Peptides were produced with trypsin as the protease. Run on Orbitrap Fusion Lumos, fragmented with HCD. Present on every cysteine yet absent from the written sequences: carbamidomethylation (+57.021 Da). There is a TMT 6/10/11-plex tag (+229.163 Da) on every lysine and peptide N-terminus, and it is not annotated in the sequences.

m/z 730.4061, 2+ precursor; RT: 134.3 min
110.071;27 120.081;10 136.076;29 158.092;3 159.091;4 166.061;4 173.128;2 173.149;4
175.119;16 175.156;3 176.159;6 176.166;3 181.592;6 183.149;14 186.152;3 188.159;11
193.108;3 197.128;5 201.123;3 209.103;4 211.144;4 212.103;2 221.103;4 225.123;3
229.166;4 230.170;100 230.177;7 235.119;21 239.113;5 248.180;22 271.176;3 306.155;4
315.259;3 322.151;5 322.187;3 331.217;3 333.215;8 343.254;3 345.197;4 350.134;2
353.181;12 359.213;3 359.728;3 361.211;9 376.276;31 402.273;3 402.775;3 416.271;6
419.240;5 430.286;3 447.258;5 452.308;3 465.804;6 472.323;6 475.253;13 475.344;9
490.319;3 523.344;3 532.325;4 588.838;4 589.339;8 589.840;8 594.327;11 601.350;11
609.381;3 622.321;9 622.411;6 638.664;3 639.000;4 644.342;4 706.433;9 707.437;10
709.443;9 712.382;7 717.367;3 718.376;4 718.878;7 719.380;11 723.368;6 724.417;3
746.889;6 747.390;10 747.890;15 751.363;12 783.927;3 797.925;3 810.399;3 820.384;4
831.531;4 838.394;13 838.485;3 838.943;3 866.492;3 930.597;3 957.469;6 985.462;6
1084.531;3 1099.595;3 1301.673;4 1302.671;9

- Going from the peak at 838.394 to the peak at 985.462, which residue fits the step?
  Gap of 147.068 observed, consistent with residue mass 147.068 for phenylalanine (F).

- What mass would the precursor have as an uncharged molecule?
  First m/z − 1.00728, then × 2: 1458.798 Da.

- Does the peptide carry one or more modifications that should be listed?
  No modification to report.

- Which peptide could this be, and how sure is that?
  MNFESFVK - 99%

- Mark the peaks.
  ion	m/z
y1	376.276
y2	475.344
y3	622.411
y4	709.443
y5	838.485
y7	1099.595
b1	361.211
b2	475.253
b3	622.321
b4	751.363
b5	838.394
b6	985.462
b7	1084.531
b5-H2O	820.384
a1	333.215
a2	447.258
a3	594.327
a4	723.368
a5	810.399
a6	957.469
imm. F	120.081
whole tag	230.170

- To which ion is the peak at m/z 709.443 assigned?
  Peak at m/z 709.443, assigned y4: the last 4 residues (SFVK), charge 1+.

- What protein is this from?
  DNA mismatch repair protein (A0A480QJ35), residues 83 to 90; it is shared, with other genes numbering 13.

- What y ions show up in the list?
  y1, y2, y3, y4, y5 and y7.